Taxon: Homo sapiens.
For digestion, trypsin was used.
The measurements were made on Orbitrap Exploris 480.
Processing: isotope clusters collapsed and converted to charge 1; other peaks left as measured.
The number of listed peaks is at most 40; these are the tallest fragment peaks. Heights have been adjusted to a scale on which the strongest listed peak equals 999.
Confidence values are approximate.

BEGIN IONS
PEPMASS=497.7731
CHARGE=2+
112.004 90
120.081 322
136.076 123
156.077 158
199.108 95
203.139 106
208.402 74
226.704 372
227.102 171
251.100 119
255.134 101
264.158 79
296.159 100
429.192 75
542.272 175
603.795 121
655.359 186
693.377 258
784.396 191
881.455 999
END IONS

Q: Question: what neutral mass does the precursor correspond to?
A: 993.532 Da, where the mass equals 2 times (m/z − 1.00728).

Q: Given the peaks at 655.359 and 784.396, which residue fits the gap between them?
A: For a gap of 129.037, the match is glutamate (E), with residue mass 129.043.

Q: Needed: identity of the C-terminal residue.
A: Histidine, written H.

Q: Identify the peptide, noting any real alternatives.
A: LPEILC(cam)IH
Chance of being right: 99%
Could also be: none found

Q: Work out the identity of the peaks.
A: 156.077 -> y1; 429.192 -> y3; 542.272 -> y4; 655.359 -> y5; 784.396 -> y6; 881.455 -> y7; 199.108 -> int(PE-CO); 227.102 -> int(PE)

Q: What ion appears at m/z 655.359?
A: The peak at m/z 655.359 belongs to y5, i.e. the last 5 residues (ILCIH), charge 1+.

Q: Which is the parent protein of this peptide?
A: Ubiquitin carboxyl-terminal hydrolase 20 (USP20, Q9Y2K6), residues 578 to 585.